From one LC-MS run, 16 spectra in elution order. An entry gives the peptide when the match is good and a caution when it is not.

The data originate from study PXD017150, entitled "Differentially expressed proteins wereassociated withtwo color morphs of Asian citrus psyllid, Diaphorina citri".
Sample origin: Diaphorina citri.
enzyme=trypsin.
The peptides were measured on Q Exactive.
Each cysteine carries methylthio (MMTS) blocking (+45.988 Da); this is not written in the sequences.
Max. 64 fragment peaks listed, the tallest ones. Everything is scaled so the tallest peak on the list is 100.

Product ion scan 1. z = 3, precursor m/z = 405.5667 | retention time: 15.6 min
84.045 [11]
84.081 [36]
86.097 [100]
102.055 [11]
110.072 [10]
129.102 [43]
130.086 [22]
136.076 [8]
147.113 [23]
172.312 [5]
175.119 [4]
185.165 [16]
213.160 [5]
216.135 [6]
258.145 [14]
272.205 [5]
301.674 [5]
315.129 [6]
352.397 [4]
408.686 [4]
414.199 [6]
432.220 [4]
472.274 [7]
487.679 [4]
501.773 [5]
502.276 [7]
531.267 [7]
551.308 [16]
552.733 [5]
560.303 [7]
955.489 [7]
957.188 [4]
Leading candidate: no peptide assigned
Precursor neutral mass: 1213.678 Da

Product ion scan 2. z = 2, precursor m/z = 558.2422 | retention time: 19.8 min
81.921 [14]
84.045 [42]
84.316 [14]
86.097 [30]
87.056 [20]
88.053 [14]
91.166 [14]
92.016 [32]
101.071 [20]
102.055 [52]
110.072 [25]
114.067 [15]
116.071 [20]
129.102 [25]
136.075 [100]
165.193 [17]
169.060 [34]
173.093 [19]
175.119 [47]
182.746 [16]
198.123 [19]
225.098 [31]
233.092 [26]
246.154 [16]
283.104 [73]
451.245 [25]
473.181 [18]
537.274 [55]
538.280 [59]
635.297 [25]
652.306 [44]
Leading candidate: no peptide assigned
Precursor neutral mass: 1114.470 Da

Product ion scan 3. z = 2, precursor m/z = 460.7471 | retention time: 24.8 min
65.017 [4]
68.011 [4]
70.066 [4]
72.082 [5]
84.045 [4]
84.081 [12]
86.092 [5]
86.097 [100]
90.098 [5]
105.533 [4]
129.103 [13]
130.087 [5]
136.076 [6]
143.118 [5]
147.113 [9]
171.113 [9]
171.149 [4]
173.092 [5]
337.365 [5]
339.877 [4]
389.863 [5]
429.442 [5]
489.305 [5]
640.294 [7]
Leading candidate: no reliable match
Precursor neutral mass: 919.480 Da

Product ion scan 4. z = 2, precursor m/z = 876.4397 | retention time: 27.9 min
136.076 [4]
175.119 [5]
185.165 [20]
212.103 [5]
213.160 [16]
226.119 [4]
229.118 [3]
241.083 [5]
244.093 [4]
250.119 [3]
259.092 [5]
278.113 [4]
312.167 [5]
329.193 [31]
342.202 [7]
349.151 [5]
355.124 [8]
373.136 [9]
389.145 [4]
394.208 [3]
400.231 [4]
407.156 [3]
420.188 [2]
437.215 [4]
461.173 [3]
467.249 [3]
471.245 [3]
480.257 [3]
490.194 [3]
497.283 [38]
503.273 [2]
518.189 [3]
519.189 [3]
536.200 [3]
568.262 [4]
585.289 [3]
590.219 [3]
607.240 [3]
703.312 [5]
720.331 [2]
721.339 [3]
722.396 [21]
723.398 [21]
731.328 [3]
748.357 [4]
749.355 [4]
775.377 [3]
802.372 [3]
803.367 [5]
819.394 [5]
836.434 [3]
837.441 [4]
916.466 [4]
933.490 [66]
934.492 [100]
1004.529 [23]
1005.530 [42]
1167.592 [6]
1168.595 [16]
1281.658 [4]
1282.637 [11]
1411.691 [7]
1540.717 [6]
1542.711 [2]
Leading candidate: not identified
Precursor neutral mass: 1750.865 Da

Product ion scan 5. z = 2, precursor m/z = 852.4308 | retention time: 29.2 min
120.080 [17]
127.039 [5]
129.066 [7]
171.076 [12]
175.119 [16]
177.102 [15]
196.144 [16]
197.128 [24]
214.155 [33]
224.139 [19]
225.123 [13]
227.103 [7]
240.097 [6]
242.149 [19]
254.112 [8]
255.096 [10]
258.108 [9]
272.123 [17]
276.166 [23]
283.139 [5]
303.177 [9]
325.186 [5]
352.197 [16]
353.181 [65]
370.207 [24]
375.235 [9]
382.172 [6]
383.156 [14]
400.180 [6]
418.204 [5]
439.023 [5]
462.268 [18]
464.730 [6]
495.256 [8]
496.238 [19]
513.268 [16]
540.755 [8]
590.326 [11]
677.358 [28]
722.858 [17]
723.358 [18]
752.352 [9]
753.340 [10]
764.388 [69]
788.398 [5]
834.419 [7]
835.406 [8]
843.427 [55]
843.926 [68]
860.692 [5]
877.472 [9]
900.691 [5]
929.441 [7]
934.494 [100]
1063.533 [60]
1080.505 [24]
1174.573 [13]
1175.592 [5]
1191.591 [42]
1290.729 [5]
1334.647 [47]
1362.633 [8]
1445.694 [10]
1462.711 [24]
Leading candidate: no reliable match
Precursor neutral mass: 1702.847 Da

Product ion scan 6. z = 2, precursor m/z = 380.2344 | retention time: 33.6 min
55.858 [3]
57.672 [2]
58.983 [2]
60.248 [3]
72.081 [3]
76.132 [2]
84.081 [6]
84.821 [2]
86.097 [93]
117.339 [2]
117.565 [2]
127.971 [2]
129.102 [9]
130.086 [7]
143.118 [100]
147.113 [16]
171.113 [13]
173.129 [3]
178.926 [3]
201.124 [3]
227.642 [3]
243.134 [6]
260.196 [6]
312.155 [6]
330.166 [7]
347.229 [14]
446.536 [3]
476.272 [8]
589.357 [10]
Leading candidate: GLLESIK - 90%
Modifications: none
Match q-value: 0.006
Precursor neutral mass: 758.454 Da
Order not fixed by the main ion series: G1-L2
Peaks accounted for: 84.081 -> imm(K-NH3), 86.097 -> imm(L/I), 129.102 -> y1-H2O, 130.086 -> y1-NH3, 143.118 -> a2, 147.113 -> y1, 171.113 -> b2, 173.129 -> internal SI-CO, 201.124 -> internal SI, 243.134 -> internal LE, 260.196 -> y2, 312.155 -> internal LES-H2O, 330.166 -> internal LES, 347.229 -> y3, 476.272 -> y4, 589.357 -> y5

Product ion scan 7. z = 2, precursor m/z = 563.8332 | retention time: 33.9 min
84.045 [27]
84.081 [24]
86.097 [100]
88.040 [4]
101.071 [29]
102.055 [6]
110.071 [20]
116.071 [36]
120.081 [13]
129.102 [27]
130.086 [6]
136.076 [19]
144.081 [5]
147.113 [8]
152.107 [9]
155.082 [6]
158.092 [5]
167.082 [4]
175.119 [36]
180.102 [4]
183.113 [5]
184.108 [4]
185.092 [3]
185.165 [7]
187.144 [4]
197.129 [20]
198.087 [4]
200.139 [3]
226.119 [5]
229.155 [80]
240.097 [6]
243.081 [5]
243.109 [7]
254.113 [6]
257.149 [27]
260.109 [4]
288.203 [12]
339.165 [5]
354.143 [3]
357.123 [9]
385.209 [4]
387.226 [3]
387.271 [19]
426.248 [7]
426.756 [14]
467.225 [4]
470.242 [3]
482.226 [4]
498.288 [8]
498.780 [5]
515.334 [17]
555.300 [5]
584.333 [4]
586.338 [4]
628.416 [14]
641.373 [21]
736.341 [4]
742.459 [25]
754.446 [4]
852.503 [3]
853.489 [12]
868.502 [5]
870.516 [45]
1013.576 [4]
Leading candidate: LADIAQQLVR - 40%
Precursor neutral mass: 1125.652 Da
Peaks accounted for: 84.045 -> imm(Q-NH3), 86.097 -> imm(L/I), 88.040 -> imm(D), 101.071 -> imm(Q), 158.092 -> y1-NH3, 175.119 -> y1, 387.271 -> y3, 498.288 -> y9-H2O(2+), 498.780 -> y9-NH3(2+), 515.334 -> y4, 853.489 -> b8, 1013.576 -> y9

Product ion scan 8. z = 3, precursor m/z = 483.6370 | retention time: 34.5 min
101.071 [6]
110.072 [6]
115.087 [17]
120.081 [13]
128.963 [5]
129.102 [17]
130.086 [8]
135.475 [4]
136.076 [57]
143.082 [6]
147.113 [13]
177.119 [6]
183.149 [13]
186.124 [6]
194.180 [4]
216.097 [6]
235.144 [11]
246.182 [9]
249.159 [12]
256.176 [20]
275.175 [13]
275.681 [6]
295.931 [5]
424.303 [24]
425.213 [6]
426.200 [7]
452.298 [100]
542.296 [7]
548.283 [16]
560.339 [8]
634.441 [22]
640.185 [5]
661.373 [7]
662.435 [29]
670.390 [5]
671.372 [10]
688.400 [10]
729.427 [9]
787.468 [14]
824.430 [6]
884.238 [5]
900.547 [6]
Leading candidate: KAVLHGVKVLQEK - 50%
Precursor neutral mass: 1447.889 Da
Peaks accounted for: 101.071 -> imm(Q), 110.072 -> imm(H), 129.102 -> y1-H2O, 130.086 -> y1-NH3, 147.113 -> y1, 275.175 -> b5(2+), 900.547 -> y8

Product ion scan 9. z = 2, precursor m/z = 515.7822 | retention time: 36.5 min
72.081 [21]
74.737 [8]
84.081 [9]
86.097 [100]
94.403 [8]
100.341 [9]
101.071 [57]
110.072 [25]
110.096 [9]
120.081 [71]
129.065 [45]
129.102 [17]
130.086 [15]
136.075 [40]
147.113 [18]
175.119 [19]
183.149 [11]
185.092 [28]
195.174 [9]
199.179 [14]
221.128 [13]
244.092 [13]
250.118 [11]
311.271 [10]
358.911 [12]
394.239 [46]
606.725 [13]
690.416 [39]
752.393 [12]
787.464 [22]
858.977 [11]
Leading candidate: GADPPISFVK - 75%
Precursor neutral mass: 1029.550 Da
Peaks accounted for: 72.081 -> imm(V), 84.081 -> imm(K-NH3), 86.097 -> imm(L/I), 101.071 -> a2, 120.081 -> imm(F), 129.065 -> b2, 129.102 -> y1-H2O, 130.086 -> y1-NH3, 147.113 -> y1, 244.092 -> b3, 394.239 -> y7(2+), 690.416 -> y6, 787.464 -> y7

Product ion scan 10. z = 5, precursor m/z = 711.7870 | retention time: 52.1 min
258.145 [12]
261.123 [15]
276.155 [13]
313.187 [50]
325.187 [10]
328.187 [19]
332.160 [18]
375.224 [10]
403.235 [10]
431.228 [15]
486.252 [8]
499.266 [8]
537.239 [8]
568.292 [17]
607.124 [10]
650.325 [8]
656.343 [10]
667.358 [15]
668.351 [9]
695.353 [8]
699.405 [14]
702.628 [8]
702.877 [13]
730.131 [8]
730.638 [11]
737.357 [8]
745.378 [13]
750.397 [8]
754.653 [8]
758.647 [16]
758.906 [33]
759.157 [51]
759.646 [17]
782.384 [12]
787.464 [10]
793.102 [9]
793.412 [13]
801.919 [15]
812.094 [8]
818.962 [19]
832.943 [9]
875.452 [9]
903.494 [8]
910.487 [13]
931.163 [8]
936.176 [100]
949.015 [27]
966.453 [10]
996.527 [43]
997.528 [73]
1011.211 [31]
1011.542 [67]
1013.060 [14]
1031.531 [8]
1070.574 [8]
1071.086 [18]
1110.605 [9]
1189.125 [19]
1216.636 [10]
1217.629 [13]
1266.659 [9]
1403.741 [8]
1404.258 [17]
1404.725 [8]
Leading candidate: unknown
Precursor neutral mass: 3553.899 Da

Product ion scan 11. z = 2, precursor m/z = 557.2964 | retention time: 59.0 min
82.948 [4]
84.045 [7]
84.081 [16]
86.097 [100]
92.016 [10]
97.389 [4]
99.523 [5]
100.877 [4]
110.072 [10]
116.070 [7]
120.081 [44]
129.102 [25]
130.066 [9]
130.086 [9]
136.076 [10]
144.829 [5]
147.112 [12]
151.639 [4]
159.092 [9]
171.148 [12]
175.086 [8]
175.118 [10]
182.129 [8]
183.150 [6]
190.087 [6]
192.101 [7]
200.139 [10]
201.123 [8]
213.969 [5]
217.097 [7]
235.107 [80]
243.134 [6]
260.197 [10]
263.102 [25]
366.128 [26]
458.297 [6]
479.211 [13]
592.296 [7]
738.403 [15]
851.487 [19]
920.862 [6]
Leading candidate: DFISYDLIK - 75%
Precursor neutral mass: 1112.578 Da
Peaks accounted for: 84.081 -> imm(K-NH3), 86.097 -> imm(L/I), 120.081 -> imm(F), 129.102 -> y1-H2O, 130.086 -> y1-NH3, 136.076 -> imm(Y), 147.112 -> y1, 201.123 -> internal IS, 235.107 -> a2, 260.197 -> y2, 263.102 -> b2, 366.128 -> internal SYD, 479.211 -> internal ISYD, 738.403 -> y6, 851.487 -> y7

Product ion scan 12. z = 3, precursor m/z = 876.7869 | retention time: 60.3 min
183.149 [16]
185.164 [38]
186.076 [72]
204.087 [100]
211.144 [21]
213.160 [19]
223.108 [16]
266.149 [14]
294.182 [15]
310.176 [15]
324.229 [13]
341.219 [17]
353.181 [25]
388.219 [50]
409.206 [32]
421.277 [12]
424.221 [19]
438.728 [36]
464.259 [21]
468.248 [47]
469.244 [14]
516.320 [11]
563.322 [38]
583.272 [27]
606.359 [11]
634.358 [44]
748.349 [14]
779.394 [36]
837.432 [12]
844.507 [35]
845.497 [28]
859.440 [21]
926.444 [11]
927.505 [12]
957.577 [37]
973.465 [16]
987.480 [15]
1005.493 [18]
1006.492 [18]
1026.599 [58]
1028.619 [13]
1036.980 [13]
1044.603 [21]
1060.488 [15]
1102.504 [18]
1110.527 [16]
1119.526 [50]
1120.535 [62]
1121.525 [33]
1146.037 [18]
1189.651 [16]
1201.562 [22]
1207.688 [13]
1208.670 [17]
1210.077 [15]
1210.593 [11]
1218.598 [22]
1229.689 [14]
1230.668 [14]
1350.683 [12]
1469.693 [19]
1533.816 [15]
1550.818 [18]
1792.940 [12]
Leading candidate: unassigned
Precursor neutral mass: 2627.339 Da

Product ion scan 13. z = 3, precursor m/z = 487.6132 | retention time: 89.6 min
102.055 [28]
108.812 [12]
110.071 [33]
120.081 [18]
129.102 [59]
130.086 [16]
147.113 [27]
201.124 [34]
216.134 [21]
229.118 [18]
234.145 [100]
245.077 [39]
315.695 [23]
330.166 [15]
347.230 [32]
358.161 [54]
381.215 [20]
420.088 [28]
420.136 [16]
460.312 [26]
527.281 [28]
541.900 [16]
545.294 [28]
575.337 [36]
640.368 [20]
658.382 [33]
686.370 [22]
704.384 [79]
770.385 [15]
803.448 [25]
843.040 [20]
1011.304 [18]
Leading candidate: no peptide assigned
Precursor neutral mass: 1459.818 Da

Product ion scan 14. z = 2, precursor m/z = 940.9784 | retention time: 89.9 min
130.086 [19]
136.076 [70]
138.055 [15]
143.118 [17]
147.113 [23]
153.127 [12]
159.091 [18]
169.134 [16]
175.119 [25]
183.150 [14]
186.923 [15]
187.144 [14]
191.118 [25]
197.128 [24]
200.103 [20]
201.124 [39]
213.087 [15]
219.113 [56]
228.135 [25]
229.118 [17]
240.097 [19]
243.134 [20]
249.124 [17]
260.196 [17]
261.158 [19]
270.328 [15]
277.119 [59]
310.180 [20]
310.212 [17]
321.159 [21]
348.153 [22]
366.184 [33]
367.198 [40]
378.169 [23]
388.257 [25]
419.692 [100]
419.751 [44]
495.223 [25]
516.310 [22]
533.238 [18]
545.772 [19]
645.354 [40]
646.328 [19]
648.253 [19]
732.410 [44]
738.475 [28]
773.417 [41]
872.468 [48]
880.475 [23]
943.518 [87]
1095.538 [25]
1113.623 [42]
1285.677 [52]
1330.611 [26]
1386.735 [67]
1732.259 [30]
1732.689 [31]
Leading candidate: unidentified
Precursor neutral mass: 1879.942 Da

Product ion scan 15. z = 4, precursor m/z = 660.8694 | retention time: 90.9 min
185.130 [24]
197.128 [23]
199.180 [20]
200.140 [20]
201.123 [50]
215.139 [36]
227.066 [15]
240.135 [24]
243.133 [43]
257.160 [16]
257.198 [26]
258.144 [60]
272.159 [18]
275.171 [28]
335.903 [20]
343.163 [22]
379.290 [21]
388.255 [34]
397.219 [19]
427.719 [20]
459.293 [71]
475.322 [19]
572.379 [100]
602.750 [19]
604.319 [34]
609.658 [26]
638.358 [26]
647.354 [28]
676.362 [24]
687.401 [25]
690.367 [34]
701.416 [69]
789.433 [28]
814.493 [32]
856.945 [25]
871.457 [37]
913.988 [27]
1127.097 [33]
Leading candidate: none found
Precursor neutral mass: 2639.448 Da

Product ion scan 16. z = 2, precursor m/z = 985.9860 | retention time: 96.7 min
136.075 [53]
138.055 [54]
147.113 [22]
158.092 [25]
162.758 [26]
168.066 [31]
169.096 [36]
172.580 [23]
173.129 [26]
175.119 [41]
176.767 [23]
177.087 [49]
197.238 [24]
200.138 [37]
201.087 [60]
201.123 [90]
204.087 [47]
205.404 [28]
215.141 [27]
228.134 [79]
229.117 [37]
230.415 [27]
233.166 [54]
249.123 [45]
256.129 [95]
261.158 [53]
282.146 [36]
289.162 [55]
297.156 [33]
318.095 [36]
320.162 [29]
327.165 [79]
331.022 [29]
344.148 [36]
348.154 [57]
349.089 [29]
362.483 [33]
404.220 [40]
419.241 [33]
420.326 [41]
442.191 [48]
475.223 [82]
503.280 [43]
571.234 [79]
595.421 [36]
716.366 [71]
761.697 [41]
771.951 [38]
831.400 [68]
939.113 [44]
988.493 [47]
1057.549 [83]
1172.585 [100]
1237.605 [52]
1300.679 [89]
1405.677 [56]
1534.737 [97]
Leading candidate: none found
Precursor neutral mass: 1969.957 Da